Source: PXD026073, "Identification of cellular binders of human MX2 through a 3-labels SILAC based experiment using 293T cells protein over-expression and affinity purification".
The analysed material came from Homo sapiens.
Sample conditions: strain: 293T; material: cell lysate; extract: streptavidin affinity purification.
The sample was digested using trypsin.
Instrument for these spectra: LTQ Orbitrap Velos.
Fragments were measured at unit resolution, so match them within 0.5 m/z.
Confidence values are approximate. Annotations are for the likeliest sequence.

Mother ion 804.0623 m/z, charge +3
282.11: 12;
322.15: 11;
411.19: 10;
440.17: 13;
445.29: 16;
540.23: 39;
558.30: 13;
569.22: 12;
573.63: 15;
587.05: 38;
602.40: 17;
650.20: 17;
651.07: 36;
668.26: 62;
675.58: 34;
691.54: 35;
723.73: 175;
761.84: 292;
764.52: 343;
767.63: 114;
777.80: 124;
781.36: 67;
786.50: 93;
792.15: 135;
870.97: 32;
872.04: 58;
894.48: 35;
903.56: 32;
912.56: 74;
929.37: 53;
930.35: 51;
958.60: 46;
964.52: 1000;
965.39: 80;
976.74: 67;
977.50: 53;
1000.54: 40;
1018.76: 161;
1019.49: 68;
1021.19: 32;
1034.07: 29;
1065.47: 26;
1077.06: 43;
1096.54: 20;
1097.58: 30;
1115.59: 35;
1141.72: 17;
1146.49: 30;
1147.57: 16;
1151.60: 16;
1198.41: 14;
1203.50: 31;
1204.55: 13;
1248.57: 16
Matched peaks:
m/z 540.23: y4
m/z 587.05: b6
m/z 668.26: y5
m/z 764.52: y6-NH3
m/z 781.36: y6
m/z 872.04: b16++
m/z 894.48: y7
m/z 903.56: y15-H2O++
m/z 912.56: y15++
m/z 1000.54: b18++
m/z 1077.06: y18++
m/z 1115.59: b20++
Top candidate: DAASLESQLQDTQELLQEETR(+6.02)
Estimated confidence: 99%
Chemical formula: C92[13C]6H162N28O42
Theoretical neutral mass: 2409.1603 Da
Share of listed intensity explained: 22%
Bonds covered: 8 of 20
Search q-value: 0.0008
Neutral mass: 2409.165 Da
Order taken from the database: D1-A3, S4-E6, S7-E14, E19-T20